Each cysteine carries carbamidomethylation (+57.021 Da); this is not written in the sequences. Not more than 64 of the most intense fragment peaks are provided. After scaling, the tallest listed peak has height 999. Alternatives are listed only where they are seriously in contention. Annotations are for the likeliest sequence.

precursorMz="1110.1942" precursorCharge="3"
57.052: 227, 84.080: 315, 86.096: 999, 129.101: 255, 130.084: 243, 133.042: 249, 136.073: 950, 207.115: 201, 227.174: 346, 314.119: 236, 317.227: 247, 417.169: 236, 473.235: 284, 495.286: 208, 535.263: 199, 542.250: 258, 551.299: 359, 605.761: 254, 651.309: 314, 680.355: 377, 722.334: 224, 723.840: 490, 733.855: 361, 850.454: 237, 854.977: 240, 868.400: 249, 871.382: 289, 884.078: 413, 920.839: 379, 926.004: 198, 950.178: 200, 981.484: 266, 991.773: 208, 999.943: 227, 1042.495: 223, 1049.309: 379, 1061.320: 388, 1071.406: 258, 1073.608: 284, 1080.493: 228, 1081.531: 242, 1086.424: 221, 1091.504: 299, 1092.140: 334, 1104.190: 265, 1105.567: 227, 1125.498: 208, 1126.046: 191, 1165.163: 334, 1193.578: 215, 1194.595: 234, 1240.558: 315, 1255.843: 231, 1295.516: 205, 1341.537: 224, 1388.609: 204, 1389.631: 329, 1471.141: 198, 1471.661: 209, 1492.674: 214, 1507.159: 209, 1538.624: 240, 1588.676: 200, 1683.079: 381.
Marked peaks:
y(6) 680.355
y(8) +AV 850.454
y(10) +DD 1080.493
y(11) +I 1193.578
y(27) 3+ 991.773
b(2) +IL 227.174
b(8) 871.382
b(18) 2+ 999.943
b(25) 2+ 1389.631
b(26) 2+ +Y 1471.141
y(1)-H2O 129.101
y(1)-NH3 130.084
b(10)-NH3 1125.498
b(13)-NH3 2+ 733.855
precursor-H2O 3+ 1104.190
imm(K-NH3) 84.080
imm(L/I) 86.096
imm(Y) 136.073
Leading candidate: ILEEGEEARDELVAEAEDHIDDAVEYAIGK
Posterior probability: 0.60
Alternative assignments: none of these (prob. 0.40)

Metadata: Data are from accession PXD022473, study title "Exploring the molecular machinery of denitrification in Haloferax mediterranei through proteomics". The specimen is from Haloferax mediterranei ATCC 33500. The study characterises the membrane proteome of the haloarchaeon Haloferax mediterranei grown anaerobically with nitrate (denitrifying conditions). Membranes were solubilised with Triton X-100 into micelles, which were enriched for denitrification enzymes by two anion-exchange chromatography steps, and the crude extract and eluates were analysed by LC-MS/MS. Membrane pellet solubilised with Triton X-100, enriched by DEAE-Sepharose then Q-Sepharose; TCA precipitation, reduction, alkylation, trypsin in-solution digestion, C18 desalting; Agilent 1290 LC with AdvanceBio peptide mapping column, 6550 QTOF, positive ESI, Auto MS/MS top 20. Conditions of this sample: strain: R-4 (ATCC 33500); material: membrane fraction (detergent micelles); genotype: wild type; treatment: anaerobic with 50 mM nitrate (denitrifying); time: 6 days anaerobic incubation; medium: 20% salt water with 0.5% yeast extract; extract: Triton X-100 solubilised membrane proteins; method: reversed-phase peptide LC, positive ESI QTOF, Auto MS/MS. Digestion protease: trypsin. For these spectra the fragmentation method was CID.